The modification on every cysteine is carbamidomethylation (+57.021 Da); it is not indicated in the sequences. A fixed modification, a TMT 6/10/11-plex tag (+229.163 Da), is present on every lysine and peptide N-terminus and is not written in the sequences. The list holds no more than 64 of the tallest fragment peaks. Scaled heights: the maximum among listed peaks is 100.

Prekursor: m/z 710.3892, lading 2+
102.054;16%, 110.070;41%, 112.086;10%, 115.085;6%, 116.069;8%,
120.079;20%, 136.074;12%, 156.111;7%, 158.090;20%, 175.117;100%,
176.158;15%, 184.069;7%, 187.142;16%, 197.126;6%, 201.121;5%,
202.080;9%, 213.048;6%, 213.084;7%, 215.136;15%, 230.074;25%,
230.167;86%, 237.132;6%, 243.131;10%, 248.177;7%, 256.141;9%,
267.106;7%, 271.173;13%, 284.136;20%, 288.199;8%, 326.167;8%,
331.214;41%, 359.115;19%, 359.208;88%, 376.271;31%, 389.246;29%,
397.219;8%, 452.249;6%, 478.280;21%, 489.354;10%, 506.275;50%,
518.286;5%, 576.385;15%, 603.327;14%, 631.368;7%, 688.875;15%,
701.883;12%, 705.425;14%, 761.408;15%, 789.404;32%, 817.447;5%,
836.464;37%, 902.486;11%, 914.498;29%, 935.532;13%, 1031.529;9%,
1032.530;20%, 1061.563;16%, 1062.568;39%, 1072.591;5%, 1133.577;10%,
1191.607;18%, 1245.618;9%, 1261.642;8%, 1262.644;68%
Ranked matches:
* EFPWLETLR | 0.99
Chemical formula: C65[13C]4H103N14[15N]O17
Mass error: -8.6 ppm
Share of listed intensity explained: 58%
Bonds covered: 8 of 8
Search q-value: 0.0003
Observed mass: 1418.764 Da
Order not fixed by the main ion series: none
Matched peaks: {"175.117": "y1", "359.208": "b1", "230.167": "intact tag", "506.275": "b2", "331.214": "a1", "789.404": "b4", "389.246": "y3", "914.498": "y7", "478.280": "a2", "158.090": "y1-NH3", "284.136": "PW internal", "120.079": "imm F", "102.054": "imm E", "187.142": "TL-CO internal", "1061.563": "y8", "215.136": "TL internal", "761.408": "a4", "603.327": "b3", "271.173": "y2-NH3", "902.486": "b5", "243.131": "LE internal", "112.086": "imm R-NH3", "1031.529": "b6", "256.141": "PW-CO internal", "397.219": "PWL internal", "288.199": "y2", "631.368": "y5", "197.126": "TL-H2O internal", "518.286": "y4", "817.447": "y6"}

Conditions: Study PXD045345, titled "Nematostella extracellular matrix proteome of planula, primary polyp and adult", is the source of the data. Source species: Nematostella vectensis. Sample details: material: decellularized mesoglea (extracellular matrix). The digestion used trypsin. Instrument = Q Exactive.